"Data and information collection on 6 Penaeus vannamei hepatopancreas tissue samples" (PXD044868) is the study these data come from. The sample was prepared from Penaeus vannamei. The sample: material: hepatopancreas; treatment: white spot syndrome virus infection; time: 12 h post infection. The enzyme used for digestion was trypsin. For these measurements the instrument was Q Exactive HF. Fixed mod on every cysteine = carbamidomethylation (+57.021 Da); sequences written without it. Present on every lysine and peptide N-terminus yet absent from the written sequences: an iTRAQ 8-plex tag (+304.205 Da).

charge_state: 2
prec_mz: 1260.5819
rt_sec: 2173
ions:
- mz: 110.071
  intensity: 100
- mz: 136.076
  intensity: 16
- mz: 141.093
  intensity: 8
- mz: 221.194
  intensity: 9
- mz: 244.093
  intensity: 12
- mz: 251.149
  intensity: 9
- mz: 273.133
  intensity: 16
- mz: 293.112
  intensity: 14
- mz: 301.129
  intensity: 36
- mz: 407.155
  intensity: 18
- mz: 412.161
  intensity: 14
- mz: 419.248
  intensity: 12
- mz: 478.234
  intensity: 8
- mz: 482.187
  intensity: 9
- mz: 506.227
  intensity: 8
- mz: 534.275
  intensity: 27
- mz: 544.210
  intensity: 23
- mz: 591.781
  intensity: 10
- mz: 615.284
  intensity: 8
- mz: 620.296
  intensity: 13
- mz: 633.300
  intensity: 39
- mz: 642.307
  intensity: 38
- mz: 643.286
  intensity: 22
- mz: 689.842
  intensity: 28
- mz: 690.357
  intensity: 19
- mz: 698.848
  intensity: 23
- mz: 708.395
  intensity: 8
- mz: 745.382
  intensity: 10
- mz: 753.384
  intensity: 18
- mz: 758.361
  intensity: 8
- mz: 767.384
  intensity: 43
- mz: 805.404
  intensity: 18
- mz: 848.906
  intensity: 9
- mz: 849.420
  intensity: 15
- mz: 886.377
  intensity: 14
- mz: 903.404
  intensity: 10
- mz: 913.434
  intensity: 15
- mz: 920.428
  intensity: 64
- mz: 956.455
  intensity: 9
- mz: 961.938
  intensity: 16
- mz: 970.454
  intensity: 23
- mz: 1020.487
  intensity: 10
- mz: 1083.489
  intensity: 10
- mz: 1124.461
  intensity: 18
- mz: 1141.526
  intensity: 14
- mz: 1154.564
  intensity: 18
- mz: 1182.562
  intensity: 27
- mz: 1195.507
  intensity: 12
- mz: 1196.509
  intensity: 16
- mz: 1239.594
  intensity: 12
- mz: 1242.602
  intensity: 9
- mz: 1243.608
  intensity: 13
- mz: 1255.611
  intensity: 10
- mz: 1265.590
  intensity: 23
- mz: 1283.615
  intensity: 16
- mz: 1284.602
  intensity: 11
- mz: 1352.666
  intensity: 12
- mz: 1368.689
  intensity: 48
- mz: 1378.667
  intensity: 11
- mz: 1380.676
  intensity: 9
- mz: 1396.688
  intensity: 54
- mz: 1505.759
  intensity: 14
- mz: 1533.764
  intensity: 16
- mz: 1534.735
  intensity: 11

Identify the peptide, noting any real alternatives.
NDRDDYVTIHYENVQDGY
P(correct): 99%

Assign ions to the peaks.
- 110.071: immonium H
- 920.428: b5
- 1396.688: b9
- 1368.689: a9
- 767.384: b10^2+
- 301.129: internal HY
- 689.842: b9-H2O^2+
- 534.275: b2
- 1182.562: b7
- 970.454: b13^2+
- 1265.590: b8-H2O
- 544.210: internal HYEN
- 698.848: b9^2+
- 1124.461: y9
- 407.155: internal YEN
- 805.404: b4
- 1154.564: a7
- 1533.764: b10
- 961.938: b13-NH3^2+
- 136.076: immonium Y
- 273.133: internal HY-CO
- 1283.615: b8
- 913.434: b12^2+
- 293.112: internal YE
- 1141.526: b16^2+
- 1505.759: a10
- 419.248: b1
- 244.093: internal EN
- 1378.667: b9-H2O
- 1255.611: a8
- 903.404: b5-NH3
- 1083.489: b6
- 848.906: b11^2+
- 482.187: y4
- 251.149: internal IH
- 758.361: b10-H2O^2+

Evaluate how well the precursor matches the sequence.
The expected m/z is 1260.5827, making the error -0.6 ppm.

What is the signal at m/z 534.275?
The m/z 534.275 peak is b2, meaning the first 2 residues (ND), charge 1+.